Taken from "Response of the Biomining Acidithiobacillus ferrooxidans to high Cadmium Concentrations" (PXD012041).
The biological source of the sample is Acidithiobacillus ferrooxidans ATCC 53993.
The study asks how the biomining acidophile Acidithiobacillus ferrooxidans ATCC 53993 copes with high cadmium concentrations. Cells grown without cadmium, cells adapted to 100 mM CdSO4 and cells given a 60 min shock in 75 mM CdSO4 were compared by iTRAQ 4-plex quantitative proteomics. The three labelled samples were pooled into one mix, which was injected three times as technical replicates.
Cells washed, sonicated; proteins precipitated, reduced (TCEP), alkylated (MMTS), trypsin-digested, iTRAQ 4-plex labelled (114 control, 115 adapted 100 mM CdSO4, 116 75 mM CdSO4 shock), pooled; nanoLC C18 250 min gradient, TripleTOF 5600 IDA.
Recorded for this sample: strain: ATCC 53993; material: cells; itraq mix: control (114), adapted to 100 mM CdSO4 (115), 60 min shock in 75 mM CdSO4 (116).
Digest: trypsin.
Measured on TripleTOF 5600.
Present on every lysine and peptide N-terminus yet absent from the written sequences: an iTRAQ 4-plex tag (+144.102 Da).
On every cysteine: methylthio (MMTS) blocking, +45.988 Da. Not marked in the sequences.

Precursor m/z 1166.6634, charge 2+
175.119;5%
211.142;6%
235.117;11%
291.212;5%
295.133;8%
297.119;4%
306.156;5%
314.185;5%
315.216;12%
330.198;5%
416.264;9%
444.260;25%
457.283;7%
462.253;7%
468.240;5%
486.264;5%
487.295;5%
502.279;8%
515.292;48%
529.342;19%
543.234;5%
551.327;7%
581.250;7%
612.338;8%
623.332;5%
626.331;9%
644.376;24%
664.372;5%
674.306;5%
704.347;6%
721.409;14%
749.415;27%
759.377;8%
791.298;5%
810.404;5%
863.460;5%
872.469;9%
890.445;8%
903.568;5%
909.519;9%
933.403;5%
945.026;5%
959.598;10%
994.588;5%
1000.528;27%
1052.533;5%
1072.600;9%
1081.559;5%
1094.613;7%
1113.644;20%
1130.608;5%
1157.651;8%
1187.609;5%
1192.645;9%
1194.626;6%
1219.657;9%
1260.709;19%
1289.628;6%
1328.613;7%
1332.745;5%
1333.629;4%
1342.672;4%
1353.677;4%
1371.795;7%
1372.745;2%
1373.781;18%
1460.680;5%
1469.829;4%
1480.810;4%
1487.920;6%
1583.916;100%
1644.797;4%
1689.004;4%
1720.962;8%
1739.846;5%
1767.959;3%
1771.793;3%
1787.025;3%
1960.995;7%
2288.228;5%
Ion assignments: 1583.916 is y15, 515.292 is b4, 749.415 is b6, 1000.528 is y10, 444.260 is b3, 644.376 is y6, 1113.644 is y11, 1260.709 is y12, 529.342 is y5, 1373.781 is y13, 721.409 is a6, 315.216 is b2, 235.117 is internal PH, 909.519 is y17²⁺, 872.469 is y8, 416.264 is y4, 612.338 is b5, 1157.651 is precursor-H2O²⁺, 1720.962 is y16, 1371.795 is b12-H2O, 175.119 is y1, 306.156 is internal APH, 945.026 is y18²⁺, 1469.829 is y14-NH3
Proposed sequence: GIEAPHPLLFIGALDDIAVAR
Certainty: near certain, 99%
Molecular formula: C105[13C]3H174N27[15N]O29 | Calculated monoisotopic mass: 2331.3073 Da | Error: +2.1 ppm | Share of listed intensity explained: 58% | Source protein: Histidine--tRNA ligase (hisS, A0A2W1JZY1) | Taxon: Acidithiobacillus ferrooxidans | Measured neutral mass: 2331.312 Da